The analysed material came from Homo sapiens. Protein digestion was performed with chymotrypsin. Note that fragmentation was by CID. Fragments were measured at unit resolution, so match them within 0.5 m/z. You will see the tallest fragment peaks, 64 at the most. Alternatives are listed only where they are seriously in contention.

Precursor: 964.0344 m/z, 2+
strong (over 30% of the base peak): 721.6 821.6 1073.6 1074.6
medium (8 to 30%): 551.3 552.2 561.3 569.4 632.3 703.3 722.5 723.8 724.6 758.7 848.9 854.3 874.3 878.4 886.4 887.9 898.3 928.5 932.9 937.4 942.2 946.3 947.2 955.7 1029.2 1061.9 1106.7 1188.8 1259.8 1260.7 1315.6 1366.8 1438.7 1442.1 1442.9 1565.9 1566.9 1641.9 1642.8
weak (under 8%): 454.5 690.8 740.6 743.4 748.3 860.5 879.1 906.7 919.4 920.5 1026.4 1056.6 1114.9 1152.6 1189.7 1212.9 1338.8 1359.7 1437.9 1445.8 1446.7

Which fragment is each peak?
454.5 a5
551.3 b6-H2O
561.3 y6
569.4 b6
721.6 b8-H2O
722.5 b8-H2O isotope
723.8 y15(2+)
821.6 y17(2+)
854.3 b9
860.5 y9
1056.6 y11-NH3
1073.6 y11
1074.6 y11 isotope
1152.6 a12
1188.8 y12
1189.7 y12 isotope
1259.8 y13
1338.8 a14
1366.8 b14
1437.9 b15
1445.8 y15
1446.7 y15 isotope
1565.9 b16
1641.9 y17
1642.8 y17 isotope

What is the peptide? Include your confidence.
{"TALPVSVADGRISVAQGASK": 0.99}

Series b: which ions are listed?
b6, b9, b14, b15 and b16.

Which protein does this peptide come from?
IgGFc-binding protein (FCGBP, Q9Y6R7), residues 4163 to 4182.

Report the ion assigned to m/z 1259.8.
m/z 1259.8 is y13: the last 13 residues (ADGRISVAQGASK), charge 1+.

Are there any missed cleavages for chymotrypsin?
None.